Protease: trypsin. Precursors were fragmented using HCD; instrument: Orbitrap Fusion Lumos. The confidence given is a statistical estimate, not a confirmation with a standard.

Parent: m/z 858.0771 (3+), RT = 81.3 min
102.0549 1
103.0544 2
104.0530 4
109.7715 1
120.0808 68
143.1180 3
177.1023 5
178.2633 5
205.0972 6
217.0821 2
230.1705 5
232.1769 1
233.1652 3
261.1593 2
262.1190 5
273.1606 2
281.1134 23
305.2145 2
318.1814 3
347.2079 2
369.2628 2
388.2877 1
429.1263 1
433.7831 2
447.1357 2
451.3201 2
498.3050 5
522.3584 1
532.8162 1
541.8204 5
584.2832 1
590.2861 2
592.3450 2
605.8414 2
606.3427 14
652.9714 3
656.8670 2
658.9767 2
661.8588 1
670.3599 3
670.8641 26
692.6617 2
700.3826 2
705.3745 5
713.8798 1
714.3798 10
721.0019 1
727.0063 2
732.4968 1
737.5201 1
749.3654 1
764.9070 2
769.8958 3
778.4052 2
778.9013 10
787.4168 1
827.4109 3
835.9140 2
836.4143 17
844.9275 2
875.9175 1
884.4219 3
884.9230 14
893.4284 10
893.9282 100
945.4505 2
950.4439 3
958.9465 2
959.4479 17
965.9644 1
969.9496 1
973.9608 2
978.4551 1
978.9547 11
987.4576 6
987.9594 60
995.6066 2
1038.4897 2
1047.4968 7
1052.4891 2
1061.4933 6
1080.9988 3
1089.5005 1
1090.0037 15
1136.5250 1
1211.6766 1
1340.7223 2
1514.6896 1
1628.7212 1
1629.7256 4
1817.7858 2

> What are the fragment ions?
| m/z | ion |
|---|---|
| 102.0549 | imm(E) |
| 104.0530 | imm(M) |
| 120.0808 | imm(F) |
| 177.1023 | internal-GF-CO |
| 205.0972 | internal-GF |
| 217.0821 | internal-ES |
| 233.1652 | internal-LF-CO |
| 261.1593 | internal-LF |
| 262.1190 | internal-GFG |
| 281.1134 | y2+ |
| 305.2145 | cleaved tag |
| 318.1814 | internal-FGL |
| 369.2628 | b1++ |
| 433.7831 | b2++ |
| 447.1357 | internal-SEDD |
| 498.3050 | b3++ |
| 532.8162 | b4-H2O++ |
| 541.8204 | b4++ |
| 606.3427 | b5++ |
| 661.8588 | b6-H2O++ |
| 670.8641 | b6++ |
| 705.3745 | b7-H2O++ |
| 714.3798 | b7++ |
| 737.5201 | b1+ |
| 769.8958 | b8-H2O++ |
| 778.9013 | b8++ |
| 827.4109 | b9-H2O++ |
| 836.4143 | b9++ |
| 884.9230 | b10-H2O++ |
| 893.9282 | b10++ |
| 950.4439 | b11-H2O++ |
| 959.4479 | b11++ |
| 978.9547 | b12-H2O++ |
| 987.9594 | b12++ |
| 995.6066 | b3+ |
| 1052.4891 | b13-H2O++ |
| 1061.4933 | b13++ |
| 1080.9988 | b14-H2O++ |
| 1090.0037 | b14++ |
| 1211.6766 | b5+ |
| 1340.7223 | b6+ |

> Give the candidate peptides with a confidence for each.
* [TMTpro]-K[TMTpro]EESEESEDDMGFGLFD (prob. 0.90)

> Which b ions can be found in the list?
b1, b2, b3, b4, b5, b6, b7, b8, b9, b10, b11, b12, b13 and b14.

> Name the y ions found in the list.
y2.